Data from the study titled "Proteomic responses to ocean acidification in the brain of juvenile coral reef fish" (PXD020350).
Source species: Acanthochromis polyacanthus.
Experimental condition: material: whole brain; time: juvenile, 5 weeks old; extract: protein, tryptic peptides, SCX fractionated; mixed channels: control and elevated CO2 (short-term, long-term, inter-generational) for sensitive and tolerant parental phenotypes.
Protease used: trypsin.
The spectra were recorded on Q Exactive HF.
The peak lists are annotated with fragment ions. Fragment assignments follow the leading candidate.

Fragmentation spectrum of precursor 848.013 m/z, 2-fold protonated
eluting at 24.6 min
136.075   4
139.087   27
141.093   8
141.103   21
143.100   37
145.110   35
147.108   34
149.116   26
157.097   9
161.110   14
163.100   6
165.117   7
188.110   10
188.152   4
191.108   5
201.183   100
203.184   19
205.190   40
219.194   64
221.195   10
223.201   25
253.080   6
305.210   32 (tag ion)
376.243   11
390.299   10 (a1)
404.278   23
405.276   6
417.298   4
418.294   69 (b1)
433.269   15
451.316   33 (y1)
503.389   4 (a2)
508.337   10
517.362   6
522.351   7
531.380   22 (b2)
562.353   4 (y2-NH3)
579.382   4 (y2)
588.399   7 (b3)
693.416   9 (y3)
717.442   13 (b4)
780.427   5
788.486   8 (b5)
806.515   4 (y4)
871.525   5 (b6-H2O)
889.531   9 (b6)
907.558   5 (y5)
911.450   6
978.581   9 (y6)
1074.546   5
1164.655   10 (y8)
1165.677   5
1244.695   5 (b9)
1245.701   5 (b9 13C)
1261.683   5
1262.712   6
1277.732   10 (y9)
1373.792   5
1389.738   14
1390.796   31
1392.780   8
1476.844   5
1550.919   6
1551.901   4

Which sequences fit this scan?
(+304.21)-LLGEATLNQK(+304.21) 99%